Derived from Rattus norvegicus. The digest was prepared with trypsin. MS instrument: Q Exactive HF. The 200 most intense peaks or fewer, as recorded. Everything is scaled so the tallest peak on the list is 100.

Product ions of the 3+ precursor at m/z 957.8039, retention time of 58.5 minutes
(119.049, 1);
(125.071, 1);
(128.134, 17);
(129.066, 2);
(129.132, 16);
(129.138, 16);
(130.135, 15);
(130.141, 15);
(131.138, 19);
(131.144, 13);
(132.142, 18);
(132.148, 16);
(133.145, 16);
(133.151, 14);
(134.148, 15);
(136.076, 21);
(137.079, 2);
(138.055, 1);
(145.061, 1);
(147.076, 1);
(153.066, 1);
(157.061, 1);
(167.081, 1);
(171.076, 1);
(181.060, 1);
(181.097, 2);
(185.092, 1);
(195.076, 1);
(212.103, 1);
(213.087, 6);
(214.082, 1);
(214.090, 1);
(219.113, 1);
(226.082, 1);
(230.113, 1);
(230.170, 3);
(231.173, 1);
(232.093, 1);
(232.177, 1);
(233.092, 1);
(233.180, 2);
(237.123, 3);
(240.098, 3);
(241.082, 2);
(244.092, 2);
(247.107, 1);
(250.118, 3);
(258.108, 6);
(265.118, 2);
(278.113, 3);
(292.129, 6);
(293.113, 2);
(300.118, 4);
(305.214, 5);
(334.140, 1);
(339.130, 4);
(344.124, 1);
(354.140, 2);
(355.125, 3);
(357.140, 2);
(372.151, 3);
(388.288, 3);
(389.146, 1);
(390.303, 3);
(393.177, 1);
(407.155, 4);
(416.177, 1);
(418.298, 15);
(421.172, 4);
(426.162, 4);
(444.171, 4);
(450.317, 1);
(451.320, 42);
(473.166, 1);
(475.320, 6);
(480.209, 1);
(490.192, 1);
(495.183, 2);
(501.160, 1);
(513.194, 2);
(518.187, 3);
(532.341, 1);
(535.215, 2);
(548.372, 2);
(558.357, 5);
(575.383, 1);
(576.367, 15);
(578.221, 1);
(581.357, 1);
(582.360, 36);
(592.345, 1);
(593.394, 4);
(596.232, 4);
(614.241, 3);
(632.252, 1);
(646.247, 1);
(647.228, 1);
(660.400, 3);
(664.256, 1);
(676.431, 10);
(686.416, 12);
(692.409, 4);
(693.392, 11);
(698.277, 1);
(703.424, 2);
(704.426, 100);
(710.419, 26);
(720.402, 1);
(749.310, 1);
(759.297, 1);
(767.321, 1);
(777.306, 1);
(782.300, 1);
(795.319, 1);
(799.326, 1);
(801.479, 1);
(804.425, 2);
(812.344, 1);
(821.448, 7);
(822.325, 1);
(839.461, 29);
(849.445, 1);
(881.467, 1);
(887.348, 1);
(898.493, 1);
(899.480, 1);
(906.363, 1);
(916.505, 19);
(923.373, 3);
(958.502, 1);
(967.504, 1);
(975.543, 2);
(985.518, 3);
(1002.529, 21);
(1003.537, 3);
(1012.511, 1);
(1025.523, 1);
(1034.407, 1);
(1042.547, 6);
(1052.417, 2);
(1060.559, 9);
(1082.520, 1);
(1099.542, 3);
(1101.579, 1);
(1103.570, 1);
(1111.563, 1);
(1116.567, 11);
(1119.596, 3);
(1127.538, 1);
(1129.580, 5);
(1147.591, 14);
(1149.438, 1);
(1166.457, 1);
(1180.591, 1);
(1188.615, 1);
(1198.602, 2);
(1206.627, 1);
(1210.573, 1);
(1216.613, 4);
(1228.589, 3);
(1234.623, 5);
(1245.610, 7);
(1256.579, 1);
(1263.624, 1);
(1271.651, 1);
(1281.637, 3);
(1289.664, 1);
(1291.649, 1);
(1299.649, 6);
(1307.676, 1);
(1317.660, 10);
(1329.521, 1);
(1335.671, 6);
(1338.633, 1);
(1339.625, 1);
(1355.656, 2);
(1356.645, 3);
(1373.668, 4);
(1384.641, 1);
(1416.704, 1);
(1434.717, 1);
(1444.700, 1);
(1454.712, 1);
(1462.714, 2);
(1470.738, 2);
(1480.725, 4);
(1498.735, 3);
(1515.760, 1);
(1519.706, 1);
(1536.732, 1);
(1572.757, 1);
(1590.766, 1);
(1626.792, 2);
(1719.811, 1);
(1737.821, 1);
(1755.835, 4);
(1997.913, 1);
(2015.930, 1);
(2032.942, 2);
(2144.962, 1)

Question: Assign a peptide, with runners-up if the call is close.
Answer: [TMTpro]-LGTQPDSGSSTYQENYEQMK[TMTpro]
Chance of being right: 0.99

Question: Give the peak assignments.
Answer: 128.134 is reporter; 129.132 is reporter; 129.138 is reporter; 130.135 is reporter; 130.141 is reporter; 131.138 is reporter; 131.144 is reporter; 132.142 is reporter; 132.148 is reporter; 133.145 is reporter; 133.151 is reporter; 134.148 is reporter; 136.076 is Y immonium; 137.079 is Y immonium isotope; 145.061 is internal-SG; 185.092 is internal-PD-CO; 212.103 is internal-TQ-H2O; 213.087 is internal-PD; 214.082 is internal-SGS-H2O; 214.090 is internal-PD isotope; 226.082 is internal-EN-H2O; 230.113 is internal-TQ; 232.093 is internal-SGS; 237.123 is internal-TY-CO; 240.098 is internal-QE-H2O; 244.092 is internal-EN; 247.107 is internal-TY-H2O; 250.118 is internal-NY-CO; 258.108 is internal-QE; 265.118 is internal-TY; 278.113 is internal-NY; 292.129 is internal-YQ; 293.113 is internal-YE; 300.118 is internal-PDS; 305.214 is cleaved tag; 354.140 is internal-QEN-H2O; 357.140 is internal-PDSG; 372.151 is internal-QEN; 389.146 is internal-EQM; 390.303 is a1; 393.177 is internal-TYQ; 407.155 is internal-ENY; 418.298 is b1; 421.172 is internal-YQE; 444.171 is internal-PDSGS; 451.320 is y1; 475.320 is b2; 480.209 is internal-STYQ; 535.215 is internal-YQEN; 548.372 is a3; 558.357 is b3-H2O; 576.367 is b3; 582.360 is y2; 676.431 is a4; 686.416 is b4-H2O; 692.409 is y3-H2O; 693.392 is y3-NH3; 704.426 is b4; 710.419 is y3; 801.479 is b5; 821.448 is y4-H2O; 839.461 is y4; 898.493 is b6-H2O; 899.480 is b6-NH3; 916.505 is b6; 985.518 is b7-H2O; 1002.529 is y5; 1003.537 is y5 isotope; 1042.547 is b8-H2O; 1060.559 is b8; 1099.542 is y6-NH3; 1116.567 is y6; 1119.596 is a9; 1129.580 is b9-H2O; 1147.591 is b9; 1206.627 is a10; 1216.613 is b10-H2O; 1228.589 is y7-NH3; 1234.623 is b10; 1245.610 is y7; 1307.676 is a11; 1317.660 is b11-H2O; 1335.671 is b11; 1355.656 is y8-H2O; 1356.645 is y8-NH3; 1373.668 is y8; 1470.738 is a12; 1480.725 is b12-H2O; 1498.735 is b12; 1519.706 is y9-NH3; 1536.732 is y9; 1626.792 is b13; 1737.821 is b14-H2O; 1755.835 is b14; 2015.930 is b16-NH3; 2032.942 is b16; 2144.962 is b17-NH3

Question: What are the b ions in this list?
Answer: b1, b2, b3, b4, b5, b6, b8, b9, b10, b11, b12, b13, b14 and b16.

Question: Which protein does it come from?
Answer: Methylcrotonoyl-CoA carboxylase beta chain, mitochondrial (Mccc2, Q5XIT9), residues 31 to 50.

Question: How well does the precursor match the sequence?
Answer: Taking 957.8036 as the calculated m/z, the error equals +0.3 ppm.